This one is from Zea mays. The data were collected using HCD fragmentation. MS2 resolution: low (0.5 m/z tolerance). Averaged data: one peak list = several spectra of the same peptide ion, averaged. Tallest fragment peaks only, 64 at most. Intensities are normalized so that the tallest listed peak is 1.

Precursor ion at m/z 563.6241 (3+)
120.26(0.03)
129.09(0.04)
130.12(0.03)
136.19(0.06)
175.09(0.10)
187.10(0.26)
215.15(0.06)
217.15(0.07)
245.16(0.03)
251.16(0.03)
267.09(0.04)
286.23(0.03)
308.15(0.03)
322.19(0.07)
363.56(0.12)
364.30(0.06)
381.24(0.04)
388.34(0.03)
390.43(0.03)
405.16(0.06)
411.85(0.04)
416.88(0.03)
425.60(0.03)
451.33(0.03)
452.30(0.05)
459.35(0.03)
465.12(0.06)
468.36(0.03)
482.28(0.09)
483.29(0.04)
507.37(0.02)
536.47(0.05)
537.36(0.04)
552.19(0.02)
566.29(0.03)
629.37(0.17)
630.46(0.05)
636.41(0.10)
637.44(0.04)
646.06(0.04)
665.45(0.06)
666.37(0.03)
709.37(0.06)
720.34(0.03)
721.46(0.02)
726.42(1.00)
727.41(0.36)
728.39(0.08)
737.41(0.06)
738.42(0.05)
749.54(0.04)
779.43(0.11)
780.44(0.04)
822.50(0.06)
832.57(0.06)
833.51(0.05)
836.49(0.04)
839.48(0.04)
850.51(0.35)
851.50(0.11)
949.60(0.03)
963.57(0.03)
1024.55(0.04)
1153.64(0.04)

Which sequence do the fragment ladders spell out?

The precursor, m/z 563.6241 with charge state 3+, has neutral mass 1687.850 Da.

y series, read from the C-terminus, beginning at water plus a proton (19.018):
y1 175.09: +156.07 = R
y2 322.19: +147.10 = F
y 482.28: +160.09 = a gap that could be C + G
y 629.37: +147.09 = F
y 726.42: +97.05 = P
y 839.48: +113.06 = L/I
y 1024.55: +185.07 = a gap that could be A + N, or G + K/Q
y 1153.64: +129.09 = E
From the final y ion to the full peptide (MH+): 535.22 = an unresolved gap

b ions, from the N-terminus, starting at a proton (1.007):
b2 215.15: +214.14 = a gap that could be D + V, or L/I + T
b3 286.23: +71.08 = A
b5 536.47: +250.24 = a gap that could be C + F, or C + M(+15.99), or H + L/I, or S + Y
b6 665.45: +128.98 = E
b7 779.43: +113.98 = N
b8 850.51: +71.08 = A
b9 963.57: +113.06 = L/I

Combined: [214.14 Da]A[250.24 Da]ENALPF[160.09 Da]FR. These steps give only the mass of each gap. Any L could be I.

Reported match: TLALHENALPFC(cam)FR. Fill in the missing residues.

- TL: calculated 214.132, observed 214.14
- LH: calculated 250.143, observed 250.24
- C(cam): calculated 160.031, observed 160.09
Its calculated mass is 1687.850 Da, and the precursor gives 1687.850.

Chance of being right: 99%
Fragment ions:
- 120.26: immonium F
- 175.09: y1
- 187.10: a2
- 215.15: b2
- 286.23: b3
- 322.19: y2
- 363.56: y5^2
- 390.43: b7^2
- 482.28: y3
- 483.29: y3 M+1
- 536.47: b5
- 629.37: y4
- 630.46: y4 M+1
- 646.06: y10^2
- 665.45: b6
- 666.37: b6 M+1
- 709.37: y5-NH3
- 726.42: y5
- 727.41: y5 M+1
- 779.43: b7
- 780.44: b7 M+1
- 839.48: y6
- 850.51: b8
- 851.50: b8 M+1
- 963.57: b9
- 1024.55: y8
- 1153.64: y9